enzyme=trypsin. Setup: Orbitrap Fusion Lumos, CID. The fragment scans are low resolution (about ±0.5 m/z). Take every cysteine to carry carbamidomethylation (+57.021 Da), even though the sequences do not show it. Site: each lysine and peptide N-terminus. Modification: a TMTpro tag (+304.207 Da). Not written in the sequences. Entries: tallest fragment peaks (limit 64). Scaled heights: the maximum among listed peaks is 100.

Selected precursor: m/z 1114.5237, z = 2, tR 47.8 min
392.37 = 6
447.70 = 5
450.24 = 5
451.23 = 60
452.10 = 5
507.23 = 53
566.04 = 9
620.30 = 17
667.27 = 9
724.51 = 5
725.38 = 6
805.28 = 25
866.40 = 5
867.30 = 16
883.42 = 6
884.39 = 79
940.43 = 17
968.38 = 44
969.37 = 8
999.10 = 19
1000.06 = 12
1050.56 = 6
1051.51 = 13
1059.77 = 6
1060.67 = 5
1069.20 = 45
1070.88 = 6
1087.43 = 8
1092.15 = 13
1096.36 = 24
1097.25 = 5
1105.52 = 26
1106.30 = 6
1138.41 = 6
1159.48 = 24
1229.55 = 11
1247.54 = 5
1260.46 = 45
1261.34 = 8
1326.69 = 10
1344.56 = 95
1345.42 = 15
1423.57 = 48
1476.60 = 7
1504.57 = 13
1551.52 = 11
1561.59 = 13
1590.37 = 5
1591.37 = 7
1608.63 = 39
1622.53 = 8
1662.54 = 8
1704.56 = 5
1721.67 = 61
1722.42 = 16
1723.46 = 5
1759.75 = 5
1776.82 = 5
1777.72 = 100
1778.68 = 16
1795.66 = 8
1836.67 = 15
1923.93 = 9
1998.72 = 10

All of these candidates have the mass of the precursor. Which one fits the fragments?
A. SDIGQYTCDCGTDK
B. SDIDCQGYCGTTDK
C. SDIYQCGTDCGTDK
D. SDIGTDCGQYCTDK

Option A. Counting the matched b and y ions gives 25 for A, 13 for B, 19 for C and 15 for D.

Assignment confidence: 0.99
Fragment assignments: 451.23 = y1 +K; 667.27 = y3 +TD; 724.51 = y4 +G; 884.39 = y5 +C; 1159.48 = y7 +CD; 1260.46 = y8 +T; 1423.57 = y9 +Y; 1551.52 = y10 +Q; 1608.63 = y11 +G; 1721.67 = y12 +I; 1836.67 = y13 +D; 392.37 = b1 +S; 507.23 = b2 +D; 620.30 = b3 +I; 805.28 = b5 +GQ; 968.38 = b6 +Y; 1229.55 = b8 +TC; 1344.56 = b9 +D; 1504.57 = b10 +C; 1561.59 = b11 +G; 1662.54 = b12 +T; 1777.72 = b13 +D; 866.40 = y5-H2O; 867.30 = y5-NH3; 1704.56 = y12-NH3; 1051.51 = b7-H2O; 1759.75 = b13-H2O; 940.43 = a6; 1476.60 = a10; 1105.52 = p-H2O²⁺; 452.10 = y1 M+1; 969.37 = b6 M+1; 1261.34 = y8 M+1; 1345.42 = b9 M+1; 1778.68 = b13 M+1